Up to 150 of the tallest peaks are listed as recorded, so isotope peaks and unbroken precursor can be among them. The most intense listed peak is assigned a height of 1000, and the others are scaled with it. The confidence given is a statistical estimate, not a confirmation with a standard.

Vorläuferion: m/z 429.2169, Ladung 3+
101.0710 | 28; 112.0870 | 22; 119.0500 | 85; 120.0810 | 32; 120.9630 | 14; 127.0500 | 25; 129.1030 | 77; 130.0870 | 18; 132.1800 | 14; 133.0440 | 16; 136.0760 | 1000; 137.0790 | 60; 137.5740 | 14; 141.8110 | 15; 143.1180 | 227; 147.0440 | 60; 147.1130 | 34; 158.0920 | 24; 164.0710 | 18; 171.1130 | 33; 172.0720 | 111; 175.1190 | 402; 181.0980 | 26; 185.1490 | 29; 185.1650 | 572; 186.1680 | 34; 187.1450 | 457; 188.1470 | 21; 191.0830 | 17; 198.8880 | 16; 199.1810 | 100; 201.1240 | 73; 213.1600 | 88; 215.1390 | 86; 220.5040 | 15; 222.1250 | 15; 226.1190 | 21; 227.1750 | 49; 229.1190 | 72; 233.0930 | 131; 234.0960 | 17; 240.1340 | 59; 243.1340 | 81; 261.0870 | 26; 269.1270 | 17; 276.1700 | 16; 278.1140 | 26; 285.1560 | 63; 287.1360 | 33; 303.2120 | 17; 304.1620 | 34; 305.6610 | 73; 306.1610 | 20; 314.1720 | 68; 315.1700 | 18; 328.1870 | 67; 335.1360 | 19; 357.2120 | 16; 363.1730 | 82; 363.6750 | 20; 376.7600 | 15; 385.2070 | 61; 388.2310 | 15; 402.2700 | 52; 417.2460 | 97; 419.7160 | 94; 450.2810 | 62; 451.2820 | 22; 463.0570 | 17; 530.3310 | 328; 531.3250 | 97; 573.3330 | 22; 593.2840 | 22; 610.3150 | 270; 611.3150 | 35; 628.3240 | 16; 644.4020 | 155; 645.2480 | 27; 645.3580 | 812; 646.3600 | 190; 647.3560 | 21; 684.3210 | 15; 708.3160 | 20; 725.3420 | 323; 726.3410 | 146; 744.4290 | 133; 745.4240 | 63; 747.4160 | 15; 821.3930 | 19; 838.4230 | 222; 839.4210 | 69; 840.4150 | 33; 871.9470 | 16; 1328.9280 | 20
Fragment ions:
175.1190 y1
303.2120 y2
450.2810 y3
610.3150 y4
305.6610 y4^2
725.3420 y5
363.1730 y5^2
838.4230 y6
419.7160 y6^2
278.1140 b2
335.1360 b3
158.0920 y1-NH3
593.2840 y4-NH3
708.3160 y5-NH3
821.3930 y6-NH3
261.0870 b2-NH3
285.1560 internal-NGI
112.0870 Imm-R-NH3
120.0810 Imm-F
133.0440 Imm-C(cam)
136.0760 Imm-Y
137.0790 Imm-Y+i
306.1610 y4^2+i
363.6750 y5^2+i
451.2820 y3+i
611.3150 y4+i
726.3410 y5+i
839.4210 y6+i
What it could be: {"YNGIIDC[+57.0215]FKR": "very high"}
Elemental formula: C57H88N16O16S; Precursor error: +0.3 ppm; Explained intensity: 38%; Protein: ADP,ATP carrier protein (aac, P02723); Position in protein: 57-66; Taxon: Neurospora crassa; Order not fixed by the main ion series: Y1-N2

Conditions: Sample origin: Neurospora crassa. Experimental condition: strain: FGSC 2489; genotype: wild type; medium: Vogel's salts, pre-grown on 2% sucrose; treatment: D-xylose; dose: 2 mM; time: 2 minute. The peptides result from digestion with trypsin. The spectra were recorded on Q Exactive.